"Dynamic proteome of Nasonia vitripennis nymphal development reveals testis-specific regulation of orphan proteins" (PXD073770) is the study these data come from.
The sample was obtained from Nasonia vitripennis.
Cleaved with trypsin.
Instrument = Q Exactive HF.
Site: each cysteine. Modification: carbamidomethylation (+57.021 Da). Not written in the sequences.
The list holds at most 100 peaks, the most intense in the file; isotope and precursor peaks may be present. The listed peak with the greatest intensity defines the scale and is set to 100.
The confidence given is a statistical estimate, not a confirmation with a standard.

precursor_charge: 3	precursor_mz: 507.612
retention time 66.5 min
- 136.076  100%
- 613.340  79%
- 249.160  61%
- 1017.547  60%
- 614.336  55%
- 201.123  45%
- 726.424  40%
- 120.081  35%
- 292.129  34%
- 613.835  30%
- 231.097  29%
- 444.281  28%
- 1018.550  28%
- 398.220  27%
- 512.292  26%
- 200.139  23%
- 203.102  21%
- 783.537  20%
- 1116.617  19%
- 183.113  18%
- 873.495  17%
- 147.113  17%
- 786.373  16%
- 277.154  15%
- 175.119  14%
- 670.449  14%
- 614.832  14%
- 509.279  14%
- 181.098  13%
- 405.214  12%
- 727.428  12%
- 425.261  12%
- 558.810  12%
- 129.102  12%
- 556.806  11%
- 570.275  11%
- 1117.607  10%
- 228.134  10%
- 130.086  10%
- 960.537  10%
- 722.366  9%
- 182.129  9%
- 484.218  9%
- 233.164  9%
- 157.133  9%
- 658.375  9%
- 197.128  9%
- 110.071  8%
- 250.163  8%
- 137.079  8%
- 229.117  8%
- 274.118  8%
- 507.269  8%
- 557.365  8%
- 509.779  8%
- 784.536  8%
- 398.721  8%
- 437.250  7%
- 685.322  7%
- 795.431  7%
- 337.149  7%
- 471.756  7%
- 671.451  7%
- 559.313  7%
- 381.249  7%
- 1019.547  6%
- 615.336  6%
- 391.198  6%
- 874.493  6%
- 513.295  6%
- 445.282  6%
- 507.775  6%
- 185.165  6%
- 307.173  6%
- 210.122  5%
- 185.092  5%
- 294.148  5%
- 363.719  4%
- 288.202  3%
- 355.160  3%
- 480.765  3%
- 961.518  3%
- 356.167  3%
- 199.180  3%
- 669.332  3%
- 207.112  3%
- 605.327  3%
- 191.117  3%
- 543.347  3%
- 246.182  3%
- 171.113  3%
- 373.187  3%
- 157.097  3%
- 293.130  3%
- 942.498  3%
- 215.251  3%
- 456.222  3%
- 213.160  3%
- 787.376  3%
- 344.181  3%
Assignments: 175.119 -> y1; 288.202 -> y2; 425.261 -> y3; 512.292 -> y4; 613.340 -> y5; 307.173 -> y5++; 726.424 -> y6; 363.719 -> y6++; 873.495 -> y7; 437.250 -> y7++; 480.765 -> y8++; 1017.547 -> y9; 509.279 -> y9++; 1116.617 -> y10; 558.810 -> y10++; 277.154 -> b2; 405.214 -> b3; 471.756 -> y8-H2O++; 249.160 -> a2; 129.102 -> internal-VG-CO; 157.097 -> internal-VG; 200.139 -> internal-QV-CO; 228.134 -> internal-QV; 292.129 -> internal-YQ; 391.198 -> internal-YQV; 110.071 -> immonium H; 120.081 -> immonium F; 136.076 -> immonium Y; 137.079 -> immonium Y M+1; 250.163 -> a2 M+1; 293.130 -> internal-YQ M+1; 509.779 -> y9++ M+1; 513.295 -> y4 M+1; 559.313 -> y10++ M+1; 727.428 -> y6 M+1; 874.493 -> y7 M+1; 1018.550 -> y9 M+1; 1019.547 -> y9 M+2
Proposed sequence: IYQVGSFITSHLR, probability 99%
Modified residues: none | Calculated mass: 1519.8147 Da | Bonds covered: 11 of 12 | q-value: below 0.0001 | Observed mass: 1519.814 Da